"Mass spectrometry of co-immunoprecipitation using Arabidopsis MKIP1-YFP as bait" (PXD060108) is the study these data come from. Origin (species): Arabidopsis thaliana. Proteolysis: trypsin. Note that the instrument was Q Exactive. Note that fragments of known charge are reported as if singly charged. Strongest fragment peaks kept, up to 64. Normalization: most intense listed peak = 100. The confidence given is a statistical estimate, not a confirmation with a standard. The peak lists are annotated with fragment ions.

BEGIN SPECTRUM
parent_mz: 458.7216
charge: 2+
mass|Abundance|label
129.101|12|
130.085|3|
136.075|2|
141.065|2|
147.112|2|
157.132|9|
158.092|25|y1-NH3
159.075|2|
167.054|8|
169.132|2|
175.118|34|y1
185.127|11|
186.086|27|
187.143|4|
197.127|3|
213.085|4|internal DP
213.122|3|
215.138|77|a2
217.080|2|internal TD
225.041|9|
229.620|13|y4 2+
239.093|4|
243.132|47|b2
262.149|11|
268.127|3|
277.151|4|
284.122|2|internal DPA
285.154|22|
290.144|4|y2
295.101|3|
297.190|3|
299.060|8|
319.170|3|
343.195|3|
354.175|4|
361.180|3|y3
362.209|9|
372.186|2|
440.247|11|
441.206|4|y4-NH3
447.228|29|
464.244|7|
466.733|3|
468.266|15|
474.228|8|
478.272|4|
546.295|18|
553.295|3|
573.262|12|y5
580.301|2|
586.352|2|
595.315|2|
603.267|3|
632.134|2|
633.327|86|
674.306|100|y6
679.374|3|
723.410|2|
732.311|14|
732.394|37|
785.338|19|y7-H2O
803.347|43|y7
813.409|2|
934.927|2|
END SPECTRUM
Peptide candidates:
1. IETDPADR, probability 99%
Chemical formula: C37H61N11O16 | Theoretical neutral mass: 915.4298 Da | Error: -1.2 ppm | Explained intensity: 47% | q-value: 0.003 | Observed mass: 915.429 Da